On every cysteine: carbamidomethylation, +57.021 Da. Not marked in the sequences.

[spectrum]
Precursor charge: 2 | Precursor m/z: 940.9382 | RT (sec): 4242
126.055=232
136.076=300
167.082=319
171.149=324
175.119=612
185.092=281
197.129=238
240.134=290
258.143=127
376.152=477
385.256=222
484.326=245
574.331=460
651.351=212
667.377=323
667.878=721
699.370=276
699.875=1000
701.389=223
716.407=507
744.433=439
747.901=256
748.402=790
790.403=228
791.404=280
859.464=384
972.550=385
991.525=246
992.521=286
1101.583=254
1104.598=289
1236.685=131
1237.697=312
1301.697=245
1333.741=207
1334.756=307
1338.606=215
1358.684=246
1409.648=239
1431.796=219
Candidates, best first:
1. M[+15.9949]DLM[+15.9949]EQELDAVAASAVR | 99%
Modified residues: oxidation on M1 and oxidation on M4
Formula: C76H129N21O30S2
Calculated mass: 1879.8656 Da
Backbone bonds with an ion: 8 of 16
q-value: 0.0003
Protein match: Pyruvate kinase (PTTT1_LOCUS19982, A0A8J9TBN6)
Residues: 418-434
Precursor neutral mass: 1879.862 Da
Order taken from the database: M1-L3, E5-Q6, A10-V11, A12-V16
Ion assignments:
175.12: y1
240.13: int(SAV-H2O)
258.14: int(SAV)
376.15: b3
574.33: y6
744.43: y8
859.46: y9
972.55: y10
1101.58: y11
1358.68: y13

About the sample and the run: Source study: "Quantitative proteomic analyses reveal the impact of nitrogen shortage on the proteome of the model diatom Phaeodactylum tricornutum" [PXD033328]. Sample from Phaeodactylum tricornutum. Sample conditions: strain: Pt1 CCMP2561; material: cells; time: 7 days. Digestion enzyme: trypsin. MS2 spectra: HCD, acquired on Q Exactive HF.